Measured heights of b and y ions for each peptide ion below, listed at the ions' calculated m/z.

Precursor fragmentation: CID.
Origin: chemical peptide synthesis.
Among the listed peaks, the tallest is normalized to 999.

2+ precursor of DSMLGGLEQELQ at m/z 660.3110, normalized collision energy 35
203.066	7	b2
260.160	107	y2
334.107	142	b3
389.203	72	y3
447.191	261	b4
504.212	110	b5
517.262	307	y4
561.234	83	b6
646.304	591	y5
674.318	395	b7
759.388	110	y6
803.360	345	b8
816.410	171	y7
873.431	682	y8
931.419	206	b9
986.515	186	y9
1060.462	301	b10
1117.556	13	y10
1173.546	999	b11
1204.588	1	y11

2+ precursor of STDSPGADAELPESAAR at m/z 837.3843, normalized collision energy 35
246.156	9	y2
304.114	6	b3
317.193	12	y3
391.146	39	b4
404.225	56	y4
472.246	2	y9^2+
488.199	7	b5
533.268	17	y5
545.220	11	b6
565.278	9	y11^2+
616.257	53	b7
630.321	999	y6
642.315	963	y13^2+
685.831	232	y14^2+
731.284	88	b8
743.344	366	y15^2+
743.405	366	y7
802.321	76	b9
872.447	149	y8
931.364	142	b10
943.484	195	y9
1044.448	449	b11
1058.511	272	y10
1129.548	38	y11
1141.501	10	b12
1186.570	59	y12
1270.543	20	b13
1283.623	207	y13
1357.575	11	b14
1370.655	13	y14
1428.613	20	b15
1485.682	7	y15
1499.650	25	b16

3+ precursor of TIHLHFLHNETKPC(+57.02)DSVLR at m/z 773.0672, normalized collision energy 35
233.145	5	b4^2+
237.655	1	y4^2+
288.203	9	y2
295.169	2	y5^2+
301.674	2	b5^2+
352.198	179	b3
375.184	6	y6^2+
375.208	6	b6^2+
387.271	6	y3
423.711	75	y7^2+
465.282	99	b4
474.303	245	y4
487.758	44	y8^2+
500.280	32	b8^2+
538.282	72	y9^2+
557.301	70	b9^2+
589.330	29	y5
602.341	78	b5
621.823	71	b10^2+
659.825	151	y11^2+
672.346	190	b11^2+
728.354	252	y12^2+
736.394	398	b12^2+
749.361	124	y6
749.409	124	b6
784.896	62	y13^2+
784.920	62	b13^2+
846.414	954	y7
858.430	356	y14^2+
862.493	89	b7
864.936	12	b14^2+
922.449	253	b15^2+
926.960	999	y15^2+
965.965	13	b16^2+
974.509	123	y8
983.502	507	y16^2+
999.552	80	b8
1015.499	16	b17^2+
1052.031	274	y17^2+
1072.041	45	b18^2+
1075.556	99	y9
1108.573	4	y18^2+
1113.595	26	b9
1204.599	27	y10
1242.638	101	b10
1318.642	46	y11
1343.686	16	b11
1455.701	13	y12
1471.781	22	b12
1568.785	10	y13
1568.833	10	b13
1715.853	3	y14